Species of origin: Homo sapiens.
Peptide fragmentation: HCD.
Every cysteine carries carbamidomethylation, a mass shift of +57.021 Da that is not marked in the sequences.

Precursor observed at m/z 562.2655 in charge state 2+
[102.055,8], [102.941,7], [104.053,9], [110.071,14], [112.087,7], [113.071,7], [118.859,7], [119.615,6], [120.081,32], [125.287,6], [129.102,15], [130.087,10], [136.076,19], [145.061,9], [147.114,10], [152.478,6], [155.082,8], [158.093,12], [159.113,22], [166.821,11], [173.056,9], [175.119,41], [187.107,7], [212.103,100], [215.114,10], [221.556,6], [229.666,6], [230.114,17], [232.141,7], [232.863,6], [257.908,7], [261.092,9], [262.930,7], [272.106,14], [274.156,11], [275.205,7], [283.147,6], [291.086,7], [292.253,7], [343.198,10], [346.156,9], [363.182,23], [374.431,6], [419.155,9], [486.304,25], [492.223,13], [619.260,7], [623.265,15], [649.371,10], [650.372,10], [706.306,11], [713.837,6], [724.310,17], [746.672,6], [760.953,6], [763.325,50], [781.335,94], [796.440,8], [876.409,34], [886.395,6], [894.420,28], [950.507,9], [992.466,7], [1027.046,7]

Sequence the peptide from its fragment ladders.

Precursor record: m/z 562.2655 | charge 2+ | neutral mass 1122.516 Da.

y ions in order from the C-terminus, measured from water plus a proton (19.018):
y1 175.119: +156.101 = R
y2 232.141: +57.022 = G
y3 363.182: +131.041 = M
y4 492.223: +129.041 = E
y5 623.265: +131.042 = M
y6 724.310: +101.045 = T
y7 781.335: +57.025 = G
y8 894.420: +113.085 = L/I
Going from the last y ion to the whole peptide (MH+): 229.10 = a gap (could be Q + T, in either order)

b ions in order from the N-terminus, measured from a proton (1.007):
b2 230.114: +229.107 = a gap (could be Q + T, in either order)
b3 343.198: +113.084 = L/I

Result: <229.107>LGTMEMGR, incomplete where a mass is shown. L is written for L/I.

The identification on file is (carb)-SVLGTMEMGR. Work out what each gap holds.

Gap 229.107 -> (carb)-SV (229.106)
Peptide mass: 1122.516 Da (calculated).

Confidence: 0.99
Assignments: 212.103 (b2-18); 781.335 (y7); 763.325 (y7-18); 175.119 (y1); 876.409 (y8-18); 894.420 (y8); 363.182 (y3); 724.310 (y6); 230.114 (b2); 623.265 (y5); 492.223 (y4); 158.093 (y1-17); 706.306 (y6-18); 215.114 (y2-17); 343.198 (b3); 261.092 (int ME); 346.156 (y3-17); 104.053 (imm. M); 102.055 (imm. E); 232.141 (y2); 112.087 (imm. R-17)